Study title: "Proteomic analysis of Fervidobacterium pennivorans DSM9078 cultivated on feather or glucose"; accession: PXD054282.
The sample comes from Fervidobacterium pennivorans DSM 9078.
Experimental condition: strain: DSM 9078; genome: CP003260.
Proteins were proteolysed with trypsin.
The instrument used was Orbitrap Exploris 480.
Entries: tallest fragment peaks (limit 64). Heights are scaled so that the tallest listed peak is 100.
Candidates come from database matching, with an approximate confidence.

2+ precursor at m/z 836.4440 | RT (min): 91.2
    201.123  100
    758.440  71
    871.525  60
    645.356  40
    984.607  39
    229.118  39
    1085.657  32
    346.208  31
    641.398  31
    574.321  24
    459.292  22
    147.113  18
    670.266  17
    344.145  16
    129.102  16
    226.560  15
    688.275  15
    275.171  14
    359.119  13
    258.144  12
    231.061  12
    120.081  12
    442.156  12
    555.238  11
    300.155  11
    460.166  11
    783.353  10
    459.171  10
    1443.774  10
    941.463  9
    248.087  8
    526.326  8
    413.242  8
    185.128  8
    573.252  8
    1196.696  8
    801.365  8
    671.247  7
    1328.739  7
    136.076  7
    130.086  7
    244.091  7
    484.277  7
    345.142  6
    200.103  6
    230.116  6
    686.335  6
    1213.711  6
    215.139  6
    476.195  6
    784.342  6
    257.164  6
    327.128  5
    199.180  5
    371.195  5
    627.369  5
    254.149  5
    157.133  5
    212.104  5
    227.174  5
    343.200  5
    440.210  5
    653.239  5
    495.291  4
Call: DIDDQTLILADIAQK
Estimated confidence: 99%
Other possibilities: none
PTMs: none
Formula: C72H122N18O27
Precursor error: +0.5 ppm
Intensity explained: 81%
Observed mass: 1670.873 Da
Annotation: 129.10 y1-H2O; 130.09 y1-NH3; 147.11 y1; 157.13 internal LA-CO; 185.13 internal LA; 199.18 internal LI-CO; 200.10 internal AQ; 201.12 a2; 215.14 internal TL; 227.17 internal LI; 229.12 b2; 231.06 internal DD; 244.09 internal DQ; 258.14 y2-NH3; 275.17 y2; 300.16 internal LAD; 327.13 internal DQT-H2O; 343.20 internal QTL; 344.15 b3; 345.14 internal DQT; 346.21 y3; 359.12 internal DDQ; 371.20 internal ADIA; 413.24 internal ILAD; 459.17 b4; 459.29 y4; 460.17 internal DDQT; 574.32 y5; 645.36 y6; 670.27 b6-H2O; 671.25 b6-NH3; 688.28 b6; 758.44 y7; 783.35 b7-H2O; 784.34 b7-NH3; 801.37 b7; 871.53 y8; 984.61 y9; 1085.66 y10; 1196.70 y11-NH3; 1213.71 y11; 1328.74 y12; 1443.77 y13